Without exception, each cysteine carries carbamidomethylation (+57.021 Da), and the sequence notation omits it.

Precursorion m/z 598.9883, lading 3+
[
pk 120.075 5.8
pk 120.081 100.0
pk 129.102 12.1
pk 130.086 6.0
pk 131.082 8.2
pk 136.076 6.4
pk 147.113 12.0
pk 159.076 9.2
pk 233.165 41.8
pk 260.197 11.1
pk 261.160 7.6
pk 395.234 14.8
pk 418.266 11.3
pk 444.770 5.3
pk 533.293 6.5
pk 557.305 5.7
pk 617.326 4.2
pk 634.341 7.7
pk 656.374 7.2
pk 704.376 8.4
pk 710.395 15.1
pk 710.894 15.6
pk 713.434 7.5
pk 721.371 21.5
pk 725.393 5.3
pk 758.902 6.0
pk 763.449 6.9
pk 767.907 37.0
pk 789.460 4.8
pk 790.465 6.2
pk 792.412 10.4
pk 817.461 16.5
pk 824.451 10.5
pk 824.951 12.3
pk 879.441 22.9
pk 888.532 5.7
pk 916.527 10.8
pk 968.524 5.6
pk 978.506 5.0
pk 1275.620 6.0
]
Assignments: 147.113 is y1 | 260.197 is y2 | 418.266 is y4 | 533.293 is y5 | 634.341 is y6 | 721.371 is y7 | 792.412 is y8 | 879.441 is y9 | 978.506 is y10 | 710.395 is y14++ | 767.907 is y15++ | 824.451 is y16++ | 261.160 is b2 | 704.376 is b6 | 817.461 is b7 | 916.527 is b8 | 129.102 is y1-H2O | 130.086 is y1-NH3 | 758.902 is y15-H2O++ | 233.165 is a2 | 789.460 is a7 | 888.532 is a8 | 131.082 is int SA-CO | 159.076 is int SA | 120.081 is imm(F) | 710.894 is y14++ isotope | 824.951 is y16++ isotope
Leading candidate: FLDARTLVSASTDSALK
Assignment confidence: highly likely
Bond coverage: 13 of 16
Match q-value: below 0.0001

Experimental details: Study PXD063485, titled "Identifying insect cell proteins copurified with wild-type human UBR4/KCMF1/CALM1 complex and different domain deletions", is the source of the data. The sample is from Trichoplusia ni. Sample details: strain: High Five cells; material: purified recombinant human UBR4/KCMF1/CALM1 complex with copurified insect proteins; extract: HisTrap affinity and size-exclusion purification. Protein cleavage by trypsin. Acquisition: HCD on Orbitrap Exploris 480.